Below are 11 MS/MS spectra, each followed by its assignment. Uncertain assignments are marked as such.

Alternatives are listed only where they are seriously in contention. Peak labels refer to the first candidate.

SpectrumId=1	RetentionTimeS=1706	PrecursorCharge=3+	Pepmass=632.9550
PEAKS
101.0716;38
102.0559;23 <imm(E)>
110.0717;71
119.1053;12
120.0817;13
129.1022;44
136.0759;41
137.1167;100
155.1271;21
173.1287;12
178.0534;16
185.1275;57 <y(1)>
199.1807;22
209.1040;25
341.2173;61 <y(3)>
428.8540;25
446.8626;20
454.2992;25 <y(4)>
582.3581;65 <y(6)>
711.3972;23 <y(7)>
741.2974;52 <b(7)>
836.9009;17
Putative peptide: SR(+10.01)EDAGDNDDTEGAIGVR(+10.01) - 90%
Theoretical neutral mass: 1895.8360 Da

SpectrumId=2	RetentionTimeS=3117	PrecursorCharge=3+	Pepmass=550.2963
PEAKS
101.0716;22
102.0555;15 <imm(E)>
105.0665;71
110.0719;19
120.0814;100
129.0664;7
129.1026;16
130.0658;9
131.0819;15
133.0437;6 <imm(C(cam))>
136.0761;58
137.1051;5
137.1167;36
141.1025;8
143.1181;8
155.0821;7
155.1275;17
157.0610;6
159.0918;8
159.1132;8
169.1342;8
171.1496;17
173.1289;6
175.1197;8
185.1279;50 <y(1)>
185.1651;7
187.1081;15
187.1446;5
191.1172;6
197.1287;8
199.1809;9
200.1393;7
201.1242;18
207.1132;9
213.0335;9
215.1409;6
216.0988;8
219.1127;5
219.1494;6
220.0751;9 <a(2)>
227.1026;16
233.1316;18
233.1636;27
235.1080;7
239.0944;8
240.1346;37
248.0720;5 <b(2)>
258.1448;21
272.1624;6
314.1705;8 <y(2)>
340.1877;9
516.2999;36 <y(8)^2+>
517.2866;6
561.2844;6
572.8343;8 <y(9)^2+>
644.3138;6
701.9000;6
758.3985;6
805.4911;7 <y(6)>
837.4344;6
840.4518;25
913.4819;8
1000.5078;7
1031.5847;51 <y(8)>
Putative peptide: SC(+57.02)GSLLPELK(+8.01)LEER(+10.01) - 55%; else another sequence or form - 45%

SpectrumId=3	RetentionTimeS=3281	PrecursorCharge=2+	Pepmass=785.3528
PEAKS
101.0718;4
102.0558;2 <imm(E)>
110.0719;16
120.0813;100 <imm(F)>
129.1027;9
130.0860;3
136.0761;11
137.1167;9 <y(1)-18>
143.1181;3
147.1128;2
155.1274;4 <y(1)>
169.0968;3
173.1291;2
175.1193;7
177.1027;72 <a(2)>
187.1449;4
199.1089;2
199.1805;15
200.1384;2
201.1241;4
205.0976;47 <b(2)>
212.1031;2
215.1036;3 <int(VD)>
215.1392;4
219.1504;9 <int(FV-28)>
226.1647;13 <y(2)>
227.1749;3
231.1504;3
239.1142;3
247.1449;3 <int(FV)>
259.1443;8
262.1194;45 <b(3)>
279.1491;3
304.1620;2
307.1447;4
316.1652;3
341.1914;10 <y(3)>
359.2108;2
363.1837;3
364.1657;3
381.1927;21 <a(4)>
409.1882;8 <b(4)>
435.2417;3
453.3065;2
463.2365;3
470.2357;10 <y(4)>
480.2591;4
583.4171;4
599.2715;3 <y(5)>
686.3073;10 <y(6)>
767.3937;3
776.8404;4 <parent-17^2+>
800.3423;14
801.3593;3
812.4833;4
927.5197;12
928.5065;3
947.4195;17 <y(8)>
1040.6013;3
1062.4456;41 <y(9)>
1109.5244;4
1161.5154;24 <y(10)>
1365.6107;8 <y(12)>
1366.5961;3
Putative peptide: GFGFVDFNSEEDAK(+8.01) - 99%
Theoretical neutral mass: 1568.6875 Da

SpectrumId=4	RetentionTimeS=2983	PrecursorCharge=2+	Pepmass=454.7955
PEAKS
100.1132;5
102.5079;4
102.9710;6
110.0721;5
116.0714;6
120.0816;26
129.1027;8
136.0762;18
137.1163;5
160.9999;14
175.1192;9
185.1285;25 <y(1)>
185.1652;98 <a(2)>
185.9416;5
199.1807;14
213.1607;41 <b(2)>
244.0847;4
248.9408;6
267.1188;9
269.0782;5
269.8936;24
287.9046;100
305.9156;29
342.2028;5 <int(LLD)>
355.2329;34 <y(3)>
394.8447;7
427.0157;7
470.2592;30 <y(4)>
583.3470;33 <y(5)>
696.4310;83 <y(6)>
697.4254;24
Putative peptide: VILLDVAR(+10.01) - 99%
Theoretical neutral mass: 907.5730 Da

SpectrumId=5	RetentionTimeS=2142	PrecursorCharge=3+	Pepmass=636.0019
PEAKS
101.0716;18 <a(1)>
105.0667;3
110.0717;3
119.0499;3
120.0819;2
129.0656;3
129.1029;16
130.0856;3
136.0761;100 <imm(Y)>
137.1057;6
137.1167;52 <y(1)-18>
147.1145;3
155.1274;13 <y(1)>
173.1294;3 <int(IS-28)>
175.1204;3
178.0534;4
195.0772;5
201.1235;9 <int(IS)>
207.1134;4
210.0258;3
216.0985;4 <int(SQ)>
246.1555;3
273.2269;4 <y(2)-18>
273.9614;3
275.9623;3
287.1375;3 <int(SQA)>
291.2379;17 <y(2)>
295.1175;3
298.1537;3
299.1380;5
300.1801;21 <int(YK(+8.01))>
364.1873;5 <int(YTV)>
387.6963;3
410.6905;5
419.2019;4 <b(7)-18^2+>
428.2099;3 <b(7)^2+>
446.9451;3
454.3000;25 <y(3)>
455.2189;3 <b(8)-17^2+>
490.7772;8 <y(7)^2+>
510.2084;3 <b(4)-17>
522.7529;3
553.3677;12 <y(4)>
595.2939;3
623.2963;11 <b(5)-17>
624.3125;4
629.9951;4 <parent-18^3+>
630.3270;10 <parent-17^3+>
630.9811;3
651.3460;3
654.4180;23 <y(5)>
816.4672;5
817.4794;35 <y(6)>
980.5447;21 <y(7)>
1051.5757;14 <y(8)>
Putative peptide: QM(+15.99)K(+8.01)DISQAYYTVYK(+8.01)K(+8.01) - 99%
Theoretical neutral mass: 1904.9768 Da

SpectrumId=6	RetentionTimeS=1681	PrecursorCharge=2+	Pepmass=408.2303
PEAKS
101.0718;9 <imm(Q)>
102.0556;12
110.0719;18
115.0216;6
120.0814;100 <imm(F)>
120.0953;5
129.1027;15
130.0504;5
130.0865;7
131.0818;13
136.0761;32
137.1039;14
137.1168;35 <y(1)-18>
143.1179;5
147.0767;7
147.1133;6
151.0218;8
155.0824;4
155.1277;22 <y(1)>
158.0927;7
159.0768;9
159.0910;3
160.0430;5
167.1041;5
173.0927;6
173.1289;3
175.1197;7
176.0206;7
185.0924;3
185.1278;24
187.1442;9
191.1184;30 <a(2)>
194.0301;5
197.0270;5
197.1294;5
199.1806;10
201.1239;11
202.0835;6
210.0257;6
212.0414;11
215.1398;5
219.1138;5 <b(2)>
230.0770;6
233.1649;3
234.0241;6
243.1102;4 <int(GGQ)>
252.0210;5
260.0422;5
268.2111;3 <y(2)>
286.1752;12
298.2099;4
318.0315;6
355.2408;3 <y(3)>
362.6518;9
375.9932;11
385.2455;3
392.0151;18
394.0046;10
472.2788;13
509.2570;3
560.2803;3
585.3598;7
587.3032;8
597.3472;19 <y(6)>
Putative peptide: AFGGQSLK(+8.01) - 45%; else another sequence or form - 55%

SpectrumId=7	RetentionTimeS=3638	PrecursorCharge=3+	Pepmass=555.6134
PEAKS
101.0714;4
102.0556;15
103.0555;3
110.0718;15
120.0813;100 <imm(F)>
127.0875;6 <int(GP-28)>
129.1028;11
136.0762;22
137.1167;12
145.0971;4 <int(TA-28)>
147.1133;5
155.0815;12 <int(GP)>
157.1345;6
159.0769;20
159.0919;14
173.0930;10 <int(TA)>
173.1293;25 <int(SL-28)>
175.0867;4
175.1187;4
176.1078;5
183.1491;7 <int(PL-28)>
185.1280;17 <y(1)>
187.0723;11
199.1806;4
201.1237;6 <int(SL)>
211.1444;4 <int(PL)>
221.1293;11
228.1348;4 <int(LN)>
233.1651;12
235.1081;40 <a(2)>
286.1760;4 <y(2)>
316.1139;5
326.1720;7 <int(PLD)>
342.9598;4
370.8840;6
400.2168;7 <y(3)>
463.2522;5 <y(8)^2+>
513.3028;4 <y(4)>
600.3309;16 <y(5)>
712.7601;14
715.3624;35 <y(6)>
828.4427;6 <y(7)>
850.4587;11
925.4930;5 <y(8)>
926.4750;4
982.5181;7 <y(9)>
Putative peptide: DFTATFGPLDSLNTR(+10.01) - 99%
Theoretical neutral mass: 1663.8081 Da

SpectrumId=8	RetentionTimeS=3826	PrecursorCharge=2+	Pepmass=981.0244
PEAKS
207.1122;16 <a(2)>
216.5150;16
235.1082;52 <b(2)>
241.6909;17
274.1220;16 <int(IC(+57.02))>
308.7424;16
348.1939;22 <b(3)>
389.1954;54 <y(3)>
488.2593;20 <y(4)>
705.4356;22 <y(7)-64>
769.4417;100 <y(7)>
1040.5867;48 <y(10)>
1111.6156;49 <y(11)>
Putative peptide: YAIC(+57.02)SALAASALPALVM(+15.99)SK(+8.01) - 90%
Theoretical neutral mass: 1960.0253 Da

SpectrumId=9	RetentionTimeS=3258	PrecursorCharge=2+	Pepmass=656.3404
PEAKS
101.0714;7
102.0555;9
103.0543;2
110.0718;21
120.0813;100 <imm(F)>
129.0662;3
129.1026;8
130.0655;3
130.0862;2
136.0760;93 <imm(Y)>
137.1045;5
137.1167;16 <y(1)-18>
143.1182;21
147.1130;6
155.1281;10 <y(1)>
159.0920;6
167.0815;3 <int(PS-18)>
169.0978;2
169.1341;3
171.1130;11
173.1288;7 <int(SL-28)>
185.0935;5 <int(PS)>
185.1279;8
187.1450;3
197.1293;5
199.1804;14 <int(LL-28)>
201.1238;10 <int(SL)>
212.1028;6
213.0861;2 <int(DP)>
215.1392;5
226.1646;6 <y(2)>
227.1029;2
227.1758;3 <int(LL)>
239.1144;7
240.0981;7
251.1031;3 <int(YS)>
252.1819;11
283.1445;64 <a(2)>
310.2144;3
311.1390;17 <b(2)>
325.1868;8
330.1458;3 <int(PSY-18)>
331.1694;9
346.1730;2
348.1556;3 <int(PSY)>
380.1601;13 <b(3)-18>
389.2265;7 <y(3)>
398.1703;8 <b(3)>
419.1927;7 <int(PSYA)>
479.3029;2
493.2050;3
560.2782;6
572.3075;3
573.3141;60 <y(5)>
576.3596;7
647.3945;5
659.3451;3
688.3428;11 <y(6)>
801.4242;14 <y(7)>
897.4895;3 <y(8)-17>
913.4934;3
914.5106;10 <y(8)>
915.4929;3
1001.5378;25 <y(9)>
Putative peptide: FYSLLDPSYAK(+8.01) - 99%
Theoretical neutral mass: 1310.6638 Da

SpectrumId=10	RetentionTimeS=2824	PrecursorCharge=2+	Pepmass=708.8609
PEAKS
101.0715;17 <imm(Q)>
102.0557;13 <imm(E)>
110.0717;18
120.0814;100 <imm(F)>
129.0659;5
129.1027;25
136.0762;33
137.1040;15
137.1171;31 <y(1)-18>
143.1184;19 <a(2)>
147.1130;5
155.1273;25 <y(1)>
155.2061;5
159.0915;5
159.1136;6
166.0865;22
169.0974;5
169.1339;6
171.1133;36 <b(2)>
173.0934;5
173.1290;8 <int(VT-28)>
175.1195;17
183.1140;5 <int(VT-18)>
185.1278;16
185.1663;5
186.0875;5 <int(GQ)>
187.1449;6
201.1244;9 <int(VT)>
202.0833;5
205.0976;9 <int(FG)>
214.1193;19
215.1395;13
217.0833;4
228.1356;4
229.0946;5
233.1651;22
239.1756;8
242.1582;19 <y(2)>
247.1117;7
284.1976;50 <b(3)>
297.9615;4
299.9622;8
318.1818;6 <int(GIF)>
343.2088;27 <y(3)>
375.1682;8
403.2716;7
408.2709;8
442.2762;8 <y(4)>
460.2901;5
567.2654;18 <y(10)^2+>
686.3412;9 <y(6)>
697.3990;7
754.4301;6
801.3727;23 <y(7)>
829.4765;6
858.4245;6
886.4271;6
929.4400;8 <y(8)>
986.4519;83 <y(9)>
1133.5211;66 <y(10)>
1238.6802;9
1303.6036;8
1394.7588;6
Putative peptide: IGIFGQDEDVTSK(+8.01) - 99%
Theoretical neutral mass: 1415.7024 Da

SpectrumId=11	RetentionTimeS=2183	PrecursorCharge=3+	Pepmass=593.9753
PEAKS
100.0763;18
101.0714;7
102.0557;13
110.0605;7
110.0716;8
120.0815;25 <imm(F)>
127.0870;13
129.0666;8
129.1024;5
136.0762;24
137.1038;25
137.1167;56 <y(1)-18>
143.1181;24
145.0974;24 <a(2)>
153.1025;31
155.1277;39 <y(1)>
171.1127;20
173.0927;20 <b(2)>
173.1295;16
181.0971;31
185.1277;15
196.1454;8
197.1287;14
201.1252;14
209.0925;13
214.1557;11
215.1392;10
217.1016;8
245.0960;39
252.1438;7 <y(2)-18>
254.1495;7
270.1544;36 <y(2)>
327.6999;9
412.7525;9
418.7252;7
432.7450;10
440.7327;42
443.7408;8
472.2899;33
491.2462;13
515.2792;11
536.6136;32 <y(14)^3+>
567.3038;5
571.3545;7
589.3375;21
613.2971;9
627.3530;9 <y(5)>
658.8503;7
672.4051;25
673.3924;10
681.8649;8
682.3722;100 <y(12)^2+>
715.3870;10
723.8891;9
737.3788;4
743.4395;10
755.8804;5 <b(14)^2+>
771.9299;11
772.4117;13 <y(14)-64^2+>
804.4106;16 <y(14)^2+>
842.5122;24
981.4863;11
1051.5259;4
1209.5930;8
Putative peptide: ATPM(+15.99)PSR(+10.01)PSTTPFIDK(+8.01) - 70%; else another sequence or form - 30%

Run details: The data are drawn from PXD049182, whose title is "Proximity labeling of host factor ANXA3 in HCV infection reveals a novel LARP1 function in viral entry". Recorded for this sample: organism: Homo sapiens; hepatitis C virus; strain: Huh7.5; material: cell lysate streptavidin pull-down; extract: biotinylated proteins, streptavidin enrichment, in-gel trypsin digest. The proteins were cleaved with trypsin. Measured on Q Exactive (HCD).